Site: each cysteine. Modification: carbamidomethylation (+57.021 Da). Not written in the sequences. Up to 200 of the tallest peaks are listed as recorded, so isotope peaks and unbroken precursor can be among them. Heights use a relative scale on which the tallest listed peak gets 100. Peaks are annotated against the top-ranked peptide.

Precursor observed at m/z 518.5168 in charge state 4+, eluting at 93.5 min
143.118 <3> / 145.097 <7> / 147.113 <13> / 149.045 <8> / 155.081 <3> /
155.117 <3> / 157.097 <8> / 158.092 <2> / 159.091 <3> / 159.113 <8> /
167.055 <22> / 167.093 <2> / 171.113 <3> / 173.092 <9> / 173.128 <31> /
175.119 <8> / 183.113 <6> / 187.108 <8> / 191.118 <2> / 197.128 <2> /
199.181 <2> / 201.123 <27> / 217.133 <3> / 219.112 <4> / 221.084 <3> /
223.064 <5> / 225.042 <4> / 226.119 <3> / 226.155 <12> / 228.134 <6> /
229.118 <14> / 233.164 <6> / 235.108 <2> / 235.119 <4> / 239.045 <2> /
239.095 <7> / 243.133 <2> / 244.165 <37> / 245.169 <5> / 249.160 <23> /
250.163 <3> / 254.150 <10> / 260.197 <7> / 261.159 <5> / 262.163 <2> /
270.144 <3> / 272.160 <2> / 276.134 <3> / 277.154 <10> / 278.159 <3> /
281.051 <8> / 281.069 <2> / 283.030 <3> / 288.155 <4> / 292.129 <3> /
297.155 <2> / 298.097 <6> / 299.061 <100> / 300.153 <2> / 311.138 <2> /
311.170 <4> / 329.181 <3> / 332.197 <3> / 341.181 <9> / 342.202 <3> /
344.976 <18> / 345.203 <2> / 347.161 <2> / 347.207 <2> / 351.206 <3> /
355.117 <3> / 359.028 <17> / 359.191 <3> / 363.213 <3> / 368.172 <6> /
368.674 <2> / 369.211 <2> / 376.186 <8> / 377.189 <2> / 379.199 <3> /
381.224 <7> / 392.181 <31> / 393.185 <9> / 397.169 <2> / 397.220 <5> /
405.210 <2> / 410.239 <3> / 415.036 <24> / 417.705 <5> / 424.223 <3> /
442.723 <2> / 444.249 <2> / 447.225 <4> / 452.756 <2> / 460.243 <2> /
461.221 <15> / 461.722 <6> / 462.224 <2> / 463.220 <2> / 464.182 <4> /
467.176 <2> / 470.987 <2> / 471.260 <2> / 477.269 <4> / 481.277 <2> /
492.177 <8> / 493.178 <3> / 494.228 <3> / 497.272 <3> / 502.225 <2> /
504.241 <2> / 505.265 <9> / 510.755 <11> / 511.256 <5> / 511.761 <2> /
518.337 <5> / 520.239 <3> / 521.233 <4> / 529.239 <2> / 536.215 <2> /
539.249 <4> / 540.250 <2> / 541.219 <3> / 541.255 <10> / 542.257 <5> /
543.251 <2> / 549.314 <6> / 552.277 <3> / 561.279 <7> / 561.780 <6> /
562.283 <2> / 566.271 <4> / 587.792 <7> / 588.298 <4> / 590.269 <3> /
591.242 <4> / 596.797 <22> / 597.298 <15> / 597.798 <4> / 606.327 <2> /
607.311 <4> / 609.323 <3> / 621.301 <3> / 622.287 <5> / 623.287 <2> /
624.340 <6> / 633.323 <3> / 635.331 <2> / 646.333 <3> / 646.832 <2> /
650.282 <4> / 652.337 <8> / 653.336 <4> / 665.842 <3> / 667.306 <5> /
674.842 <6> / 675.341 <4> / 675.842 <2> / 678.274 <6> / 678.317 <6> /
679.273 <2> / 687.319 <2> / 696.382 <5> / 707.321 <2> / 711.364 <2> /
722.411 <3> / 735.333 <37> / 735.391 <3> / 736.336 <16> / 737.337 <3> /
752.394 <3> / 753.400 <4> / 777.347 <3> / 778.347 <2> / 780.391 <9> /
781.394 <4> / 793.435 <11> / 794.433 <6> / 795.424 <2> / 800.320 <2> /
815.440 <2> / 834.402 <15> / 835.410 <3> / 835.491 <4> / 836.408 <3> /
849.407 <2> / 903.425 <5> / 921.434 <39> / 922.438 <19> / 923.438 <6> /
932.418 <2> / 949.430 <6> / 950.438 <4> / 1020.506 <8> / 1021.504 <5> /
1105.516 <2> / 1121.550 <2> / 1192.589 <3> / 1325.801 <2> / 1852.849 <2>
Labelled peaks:
y1 +K: 147.113
y2 +P: 244.165
y3 +H: 381.224
y3(2+): 191.118
y4 +C: 541.255
y5 +H: 678.317
y6 +G: 735.333
y6(2+): 368.172
y7 +V: 834.402
y7(2+): 417.705
y8 +S: 921.434
y8(2+): 461.221
y9 +V: 1020.506
y9(2+): 510.755
y10 +T: 1121.550
y10(2+): 561.279
y11 +A: 1192.589
y11(2+): 596.797
y12(2+) +V: 646.333
y13(2+) +G: 674.842
b2 +YL: 277.154
b3 +D: 392.181
b4 +L: 505.265
b5 +F: 652.337
b7 +AG: 780.391
y2-H2O: 226.155
y3-H2O: 363.213
y8-H2O: 903.425
y10-H2O(2+): 552.277
y11-H2O(2+): 587.792
y13-H2O(2+): 665.842
a2: 249.160
a4: 477.269
a5: 624.340
a7: 752.394
int(AGV): 228.134
int(VAT-H2O): 254.150
int(TVS-H2O): 270.144
int(VAT): 272.160
int(FAG): 276.134
int(TVS): 288.155
int(GVAT): 329.181
int(LFA): 332.197
int(LDL): 342.202
int(GHC): 355.117
int(ATVS): 359.191
int(DLF): 376.186
int(DLFA): 447.225
int(GHCH): 492.177
y2+i: 245.169
a2+i: 250.163
b2+i: 278.159
y6(2+)+i: 368.674
int(DLF)+i: 377.189
b3+i: 393.185
y8(2+)+i: 461.722
y8(2+)+2i: 462.224
int(GHCH)+i: 493.178
y9(2+)+i: 511.256
y9(2+)+2i: 511.761
y4+i: 542.257
y10(2+)+i: 561.780
y10(2+)+2i: 562.283
y11-H2O(2+)+i: 588.298
y11(2+)+i: 597.298
y11(2+)+2i: 597.798
y12(2+)+i: 646.832
b5+i: 653.336
y13(2+)+i: 675.341
y13(2+)+2i: 675.842
y6+i: 736.336
y6+2i: 737.337
b7+i: 781.394
y7+i: 835.410
y7+2i: 836.408
y8+i: 922.438
y8+2i: 923.438
y9+i: 1021.504
Rank 1: YLDLFAGVATVSVGHCHPK [high, 99%]
PTMs: only the fixed ones
Error: +1.2 ppm
Backbone bonds with an ion: 17 of 18
Protein's organism: Dicentrarchus labrax
Measured neutral mass: 2070.038 Da
Order not shown by the fragments: Y1-L2

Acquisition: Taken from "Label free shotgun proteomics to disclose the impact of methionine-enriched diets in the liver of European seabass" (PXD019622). Taxon: Dicentrarchus labrax. Conditions of this sample: material: liver; time: 85 days of feeding. The digestion used trypsin. The peptides were measured on Q Exactive.